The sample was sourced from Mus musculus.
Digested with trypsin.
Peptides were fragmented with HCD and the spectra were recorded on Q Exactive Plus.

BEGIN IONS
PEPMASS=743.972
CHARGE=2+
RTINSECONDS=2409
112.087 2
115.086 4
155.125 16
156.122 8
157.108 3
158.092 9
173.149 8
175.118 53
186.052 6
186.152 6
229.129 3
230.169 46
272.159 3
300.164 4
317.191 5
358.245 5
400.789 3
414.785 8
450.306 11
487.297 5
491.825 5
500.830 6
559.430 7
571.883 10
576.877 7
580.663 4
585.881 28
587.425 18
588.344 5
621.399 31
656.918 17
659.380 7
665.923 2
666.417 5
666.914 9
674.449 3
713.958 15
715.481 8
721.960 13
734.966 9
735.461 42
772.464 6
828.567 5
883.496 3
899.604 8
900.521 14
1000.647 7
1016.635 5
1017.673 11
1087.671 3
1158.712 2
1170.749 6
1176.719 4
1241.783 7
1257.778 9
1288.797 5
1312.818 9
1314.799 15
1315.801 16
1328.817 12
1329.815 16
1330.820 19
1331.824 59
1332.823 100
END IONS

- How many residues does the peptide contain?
  The peptide is 9 residues long.

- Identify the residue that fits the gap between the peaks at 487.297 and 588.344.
  Gap: 101.047 | Match: threonine (T) | Residue mass: 101.048

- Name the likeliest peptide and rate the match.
  (tmt)-K(tmt)QLATK(ac)AAR - 0.90

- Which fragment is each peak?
  imm R-NH3	112.09
y1-H2O	157.11
y1-NH3	158.09
y1	175.12
y2-NH3	229.13
cleaved tag	230.17
int TK(ac)	272.16
y3-NH3	300.16
y3	317.19
b4++	450.31
y4	487.30
b5-H2O++	491.83
b5++	500.83
a1	559.43
b6-H2O++	576.88
b6++	585.88
b1	587.43
y5	588.34
b7++	621.40
b8++	656.92
y6	659.38
b2	715.48
precursor-H2O++	734.97
precursor-NH3++	735.46
y7	772.46
b3	828.57
y8-NH3	883.50
b4	899.60
y8	900.52
b5	1000.65
b6	1170.75
b7	1241.78
b8	1312.82

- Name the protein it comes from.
  Histone H3.3 (H3-3a, P84244), residues 19 to 27; the same sequence is also encoded elsewhere (other genes: 7).

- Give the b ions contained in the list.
  b1, b2, b3, b4, b5, b6, b7 and b8.

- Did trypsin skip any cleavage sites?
  1 missed: after K1.